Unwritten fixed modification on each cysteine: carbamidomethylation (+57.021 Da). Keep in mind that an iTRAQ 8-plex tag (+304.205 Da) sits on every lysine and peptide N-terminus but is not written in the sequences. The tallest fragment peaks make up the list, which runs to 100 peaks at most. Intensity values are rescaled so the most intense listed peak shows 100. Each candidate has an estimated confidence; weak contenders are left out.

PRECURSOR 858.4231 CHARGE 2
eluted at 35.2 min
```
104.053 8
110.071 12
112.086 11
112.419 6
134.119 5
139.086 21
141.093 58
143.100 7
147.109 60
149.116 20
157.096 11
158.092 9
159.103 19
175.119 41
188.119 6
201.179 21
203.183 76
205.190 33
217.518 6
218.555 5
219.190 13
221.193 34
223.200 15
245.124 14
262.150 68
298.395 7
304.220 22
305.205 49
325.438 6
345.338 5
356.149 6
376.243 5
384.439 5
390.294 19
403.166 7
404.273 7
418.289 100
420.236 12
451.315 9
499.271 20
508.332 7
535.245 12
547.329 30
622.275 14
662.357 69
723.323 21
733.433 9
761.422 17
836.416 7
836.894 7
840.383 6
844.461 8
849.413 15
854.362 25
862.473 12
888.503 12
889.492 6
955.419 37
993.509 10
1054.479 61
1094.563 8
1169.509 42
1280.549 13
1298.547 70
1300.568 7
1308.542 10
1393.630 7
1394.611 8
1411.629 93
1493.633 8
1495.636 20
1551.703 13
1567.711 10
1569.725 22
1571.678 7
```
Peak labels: 104.053 is M immonium | 112.086 is R-NH3 immonium | 158.092 is y1-NH3 | 175.119 is y1 | 245.124 is y2-NH3 | 262.150 is y2 | 390.294 is a1 | 418.289 is b1 | 535.245 is y5 | 547.329 is b2 | 622.275 is y6 | 662.357 is b3 | 723.323 is y7 | 733.433 is a4 | 761.422 is b4 | 844.461 is b5-H2O | 849.413 is prec-H2O²⁺ | 854.362 is y8 | 862.473 is b5 | 955.419 is y9 | 993.509 is b6 | 1054.479 is y10 | 1094.563 is b7 | 1169.509 is y11 | 1280.549 is y12-H2O | 1298.547 is y12
Best match: IEDVTMTSGSESR - high
Mods: only the fixed ones
Chemical formula: C62[13C]7H118N19[15N]O28S
Mass error: -2.0 ppm
Bond coverage: 10 of 12
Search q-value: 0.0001
Source protein: CTLU (A0A6B9D0F3)
Organism: Penaeus vannamei
Precursor neutral mass: 1714.832 Da

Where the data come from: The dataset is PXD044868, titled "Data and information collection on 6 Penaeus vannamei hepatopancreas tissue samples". Derived from Penaeus vannamei. Experimental condition: material: hepatopancreas; treatment: white spot syndrome virus infection; time: 12 h post infection. Digested with trypsin. The data come from Q Exactive HF.